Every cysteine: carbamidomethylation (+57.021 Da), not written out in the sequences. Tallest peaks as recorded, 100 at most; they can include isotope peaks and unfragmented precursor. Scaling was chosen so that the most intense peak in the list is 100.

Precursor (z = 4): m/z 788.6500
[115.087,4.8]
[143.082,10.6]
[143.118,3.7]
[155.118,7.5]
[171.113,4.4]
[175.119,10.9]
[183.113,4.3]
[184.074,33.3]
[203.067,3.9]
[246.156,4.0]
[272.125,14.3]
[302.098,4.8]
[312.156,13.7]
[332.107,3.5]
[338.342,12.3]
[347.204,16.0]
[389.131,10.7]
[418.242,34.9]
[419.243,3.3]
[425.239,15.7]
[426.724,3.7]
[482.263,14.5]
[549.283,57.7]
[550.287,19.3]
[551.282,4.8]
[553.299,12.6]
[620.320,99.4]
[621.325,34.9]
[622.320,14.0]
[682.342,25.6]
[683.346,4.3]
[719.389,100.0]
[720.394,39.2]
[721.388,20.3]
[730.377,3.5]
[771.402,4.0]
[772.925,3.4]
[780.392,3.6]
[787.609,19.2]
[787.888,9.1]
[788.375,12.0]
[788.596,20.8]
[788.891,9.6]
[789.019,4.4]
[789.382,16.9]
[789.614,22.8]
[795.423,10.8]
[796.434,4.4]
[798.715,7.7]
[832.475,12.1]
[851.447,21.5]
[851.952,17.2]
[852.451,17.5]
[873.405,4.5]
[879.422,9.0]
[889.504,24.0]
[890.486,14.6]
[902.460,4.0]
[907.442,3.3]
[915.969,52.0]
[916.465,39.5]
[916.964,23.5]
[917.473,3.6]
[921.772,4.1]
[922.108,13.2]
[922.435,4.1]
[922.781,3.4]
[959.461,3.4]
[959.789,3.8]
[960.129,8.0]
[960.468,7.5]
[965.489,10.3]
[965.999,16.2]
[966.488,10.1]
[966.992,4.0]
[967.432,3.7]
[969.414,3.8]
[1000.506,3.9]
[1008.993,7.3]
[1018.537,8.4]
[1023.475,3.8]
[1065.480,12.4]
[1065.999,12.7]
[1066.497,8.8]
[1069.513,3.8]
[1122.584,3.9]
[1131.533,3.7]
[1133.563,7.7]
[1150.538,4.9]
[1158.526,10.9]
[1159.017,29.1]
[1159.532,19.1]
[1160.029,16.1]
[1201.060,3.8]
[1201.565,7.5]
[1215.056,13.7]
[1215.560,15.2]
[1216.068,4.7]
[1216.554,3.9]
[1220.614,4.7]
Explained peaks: y(7) 719.39, y(6) 620.32, y(5) 549.28, y(7) M+1 720.39, y(6) M+1 621.33, y(4) 418.24, y(9) 889.50, y(5) M+1 550.29, y(3) 347.20, y(8) 832.48, y(1) 175.12, internal-SDEG 389.13, y(10) 1018.54, y(11) 1133.56, internal-DEG 302.10, y(2) 246.16, internal-SDE 332.11, y(4) M+1 419.24
ID: [+42.0106]-AAELGAELGAQAISHLEEVSDEGIVAMATAR 90%
Cleavages seen: 11 of 30
Species: Homo sapiens
Observed mass: 3150.571 Da
Order not shown by the fragments: A1-S20

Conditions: The sample derives from Homo sapiens. Digestion protease: trypsin. For these spectra the fragmentation method was HCD.